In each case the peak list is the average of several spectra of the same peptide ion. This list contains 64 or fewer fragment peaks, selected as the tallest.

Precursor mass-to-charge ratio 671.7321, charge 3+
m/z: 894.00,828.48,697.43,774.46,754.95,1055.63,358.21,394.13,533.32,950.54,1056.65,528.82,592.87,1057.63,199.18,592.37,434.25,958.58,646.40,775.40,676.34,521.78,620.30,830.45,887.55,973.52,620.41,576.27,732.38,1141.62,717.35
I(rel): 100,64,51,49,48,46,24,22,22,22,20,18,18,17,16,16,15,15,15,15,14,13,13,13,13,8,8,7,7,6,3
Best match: LLMFDPIKPALGAIVSSLK
Probability: 99%
Elemental formula: C95H161N21O24S; Monoisotopic mass: 2012.1744 Da; Share of listed intensity explained: 83%; Cleavages seen: 14 of 18; Stretches of unproven order: G12-A13, S16-K19
Assigned peaks: 434.25 [y4], 533.32 [y5 +V], 646.40 [y6 +I], 774.46 [y8 +GA], 887.55 [y9 +L], 958.58 [y10 +A], 1055.63 [y11 +P], 592.37 [y12^2 +K], 697.43 [y14^2 +PI], 754.95 [y15^2 +D], 828.48 [y16^2 +F], 894.00 [y17^2 +M], 950.54 [y18^2 +L], 358.21 [b3 +LLM], 620.30 [b5 +FD], 717.35 [b6 +P], 830.45 [b7 +I], 199.18 [a2], 394.13 [internal MFD], 620.41 [internal PIKPAL], 592.87 [y12^2 M+1]

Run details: The sample is from Zea mays. Fragmented by CID.